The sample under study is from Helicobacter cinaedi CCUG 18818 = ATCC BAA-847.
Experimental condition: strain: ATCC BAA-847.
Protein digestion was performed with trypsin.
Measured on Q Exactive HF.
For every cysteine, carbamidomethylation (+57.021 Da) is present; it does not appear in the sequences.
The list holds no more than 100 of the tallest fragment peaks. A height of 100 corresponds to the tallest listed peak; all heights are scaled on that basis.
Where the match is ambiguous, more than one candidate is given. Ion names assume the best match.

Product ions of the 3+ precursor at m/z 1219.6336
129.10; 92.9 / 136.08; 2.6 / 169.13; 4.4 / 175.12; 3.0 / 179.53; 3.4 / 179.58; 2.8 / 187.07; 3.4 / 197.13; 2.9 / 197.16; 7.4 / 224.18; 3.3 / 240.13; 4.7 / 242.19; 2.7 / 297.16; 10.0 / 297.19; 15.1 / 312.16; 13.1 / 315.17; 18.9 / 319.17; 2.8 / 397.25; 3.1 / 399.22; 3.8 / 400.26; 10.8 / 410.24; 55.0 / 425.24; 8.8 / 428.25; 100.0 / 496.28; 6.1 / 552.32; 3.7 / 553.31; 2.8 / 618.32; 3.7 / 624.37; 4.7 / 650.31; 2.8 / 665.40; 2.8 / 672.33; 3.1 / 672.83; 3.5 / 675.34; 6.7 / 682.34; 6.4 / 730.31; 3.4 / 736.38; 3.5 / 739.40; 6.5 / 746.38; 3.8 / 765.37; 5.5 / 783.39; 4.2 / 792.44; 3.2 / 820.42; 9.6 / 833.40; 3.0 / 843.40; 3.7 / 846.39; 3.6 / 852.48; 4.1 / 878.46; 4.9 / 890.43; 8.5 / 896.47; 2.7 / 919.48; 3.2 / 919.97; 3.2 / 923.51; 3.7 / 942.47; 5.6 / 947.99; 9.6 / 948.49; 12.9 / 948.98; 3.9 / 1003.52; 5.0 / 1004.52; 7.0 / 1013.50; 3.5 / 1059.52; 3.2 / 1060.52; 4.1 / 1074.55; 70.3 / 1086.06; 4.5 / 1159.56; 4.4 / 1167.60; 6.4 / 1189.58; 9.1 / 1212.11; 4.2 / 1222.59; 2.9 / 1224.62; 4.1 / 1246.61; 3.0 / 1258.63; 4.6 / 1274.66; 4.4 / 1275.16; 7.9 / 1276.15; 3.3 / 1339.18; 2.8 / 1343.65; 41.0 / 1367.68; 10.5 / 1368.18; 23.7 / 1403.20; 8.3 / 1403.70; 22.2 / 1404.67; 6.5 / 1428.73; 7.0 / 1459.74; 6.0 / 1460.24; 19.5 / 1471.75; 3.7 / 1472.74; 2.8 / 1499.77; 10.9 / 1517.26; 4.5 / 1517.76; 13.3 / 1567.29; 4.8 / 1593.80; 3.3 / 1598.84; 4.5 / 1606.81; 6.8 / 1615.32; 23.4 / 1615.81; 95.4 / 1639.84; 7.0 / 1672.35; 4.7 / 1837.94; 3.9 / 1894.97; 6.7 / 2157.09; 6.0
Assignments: 175.12 y1 +R | 319.17 y3 +SG | 618.32 y6 +PTT | 675.34 y7 +G | 746.38 y8 +A | 833.40 y9 +S | 890.43 y10 +G | 1003.52 y11 +I | 1074.55 y12 +A | 1189.58 y13 +N(+0.98) | 1246.61 y14 +G | 1343.65 y15 +P | 672.33 y15²⁺ | 1471.75 y16 +K | 736.38 y16²⁺ | 1639.84 y18 +PA | 820.42 y18²⁺ | 1837.94 y20 +PT | 919.48 y20²⁺ | 1894.97 y21 +G | 947.99 y21²⁺ | 1004.52 y22²⁺ +L | 1086.06 y23²⁺ +Y | 1167.60 y24²⁺ +Y | 1274.66 y26²⁺ +TI | 1339.18 y27²⁺ +E | 1367.68 y28²⁺ +G | 1403.20 y29²⁺ +A | 1459.74 y30²⁺ +L | 1517.26 y31²⁺ +D | 1615.32 y33²⁺ +PV | 187.07 b2 +GE | 315.17 b3 +K | 428.25 b4 +L | 624.37 b6 +PV | 739.40 b7 +D | 852.48 b8 +L | 923.51 b9 +A | 1606.81 y33-NH3²⁺ | 297.16 b3-H2O | 410.24 b4-H2O | 400.26 a4 | 169.13 PV-CO internal | 197.13 PV internal | 242.19 KL internal | 297.19 PAK internal | 312.16 PVD internal | 399.22 VDLA internal | 425.24 LPVD internal | 496.28 PVDLA internal | 136.08 immonium Y | 672.83 y15²⁺ iso1 | 948.49 y21²⁺ iso1 | 1275.16 y26²⁺ iso1 | 1368.18 y28²⁺ iso1 | 1403.70 y29²⁺ iso1 | 1460.24 y30²⁺ iso1 | 1517.76 y31²⁺ iso1
Likeliest peptide: GEKLPVDLAGETIYYLGPTPAKPGN(+0.98)AIGSAGPTTSGR (99%)
Mods: deamidation on N25
Theoretical neutral mass: 3655.8734 Da
Precursor mass error: +1.5 ppm
Share of listed intensity explained: 65%
Cleavages seen: 28 of 36
Species: Helicobacter cinaedi
Residues the ladder does not order: G1-E2, P5-V6, T12-I13, P18-T19, P20-A21, P32-T34, S35-G36